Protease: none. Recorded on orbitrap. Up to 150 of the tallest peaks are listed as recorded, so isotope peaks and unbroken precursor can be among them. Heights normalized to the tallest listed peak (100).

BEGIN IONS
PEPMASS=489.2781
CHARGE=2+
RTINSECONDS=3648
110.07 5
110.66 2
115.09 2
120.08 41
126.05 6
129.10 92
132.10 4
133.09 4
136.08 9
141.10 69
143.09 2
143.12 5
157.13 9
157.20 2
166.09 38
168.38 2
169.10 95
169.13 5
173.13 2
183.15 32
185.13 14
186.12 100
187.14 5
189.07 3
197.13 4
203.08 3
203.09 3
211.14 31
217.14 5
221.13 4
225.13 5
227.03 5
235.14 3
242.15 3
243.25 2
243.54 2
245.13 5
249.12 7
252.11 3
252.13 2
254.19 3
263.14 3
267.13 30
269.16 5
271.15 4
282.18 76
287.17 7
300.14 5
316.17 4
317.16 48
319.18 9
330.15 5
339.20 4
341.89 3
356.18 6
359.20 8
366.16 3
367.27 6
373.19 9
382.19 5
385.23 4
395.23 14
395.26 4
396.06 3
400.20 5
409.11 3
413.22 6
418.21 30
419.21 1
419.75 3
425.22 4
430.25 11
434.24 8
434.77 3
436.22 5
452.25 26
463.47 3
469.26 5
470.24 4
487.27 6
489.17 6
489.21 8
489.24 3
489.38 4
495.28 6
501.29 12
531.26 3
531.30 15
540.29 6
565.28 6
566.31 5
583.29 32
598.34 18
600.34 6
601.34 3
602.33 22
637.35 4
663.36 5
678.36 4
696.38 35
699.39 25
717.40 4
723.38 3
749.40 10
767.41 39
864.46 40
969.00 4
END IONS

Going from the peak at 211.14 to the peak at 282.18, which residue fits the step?
The peaks are 71.04 apart, matching alanine (A) with residue mass 71.04.

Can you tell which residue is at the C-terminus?
Phenylalanine [F].

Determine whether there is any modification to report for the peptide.
No modification to report.

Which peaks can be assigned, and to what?
immonium F at 120.08; y(1)+ at 166.09; a(2)+ at 183.15; b(2)+ at 211.14; y(2)-H2O+ at 249.12; a(3)+ at 254.19; y(2)+ at 267.13; GKT-H2O internal at 269.16; b(3)+ at 282.18; GKT internal at 287.17; ALM internal at 316.17; MGK internal at 317.16; a(4)+ at 367.27; ALMG internal at 373.19; y(3)+ at 395.23; b(4)+ at 395.26; PALM internal at 413.22; MGKT internal at 418.21; MGKT internal isotope at 419.21; LMGK internal at 430.25; y(4)-H2O+ at 434.24; y(4)+ at 452.25; PALMG internal at 470.24; y(5)-H2O+ at 565.28; y(5)+ at 583.29; PALMGK internal at 598.34; y(6)-H2O+ at 678.36; y(6)+ at 696.38; y(7)-H2O+ at 749.40; y(7)+ at 767.41; y(8)+ at 864.46

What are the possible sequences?
LPALMGKTF (secure, 99%)

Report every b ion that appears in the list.
b2, b3 and b4.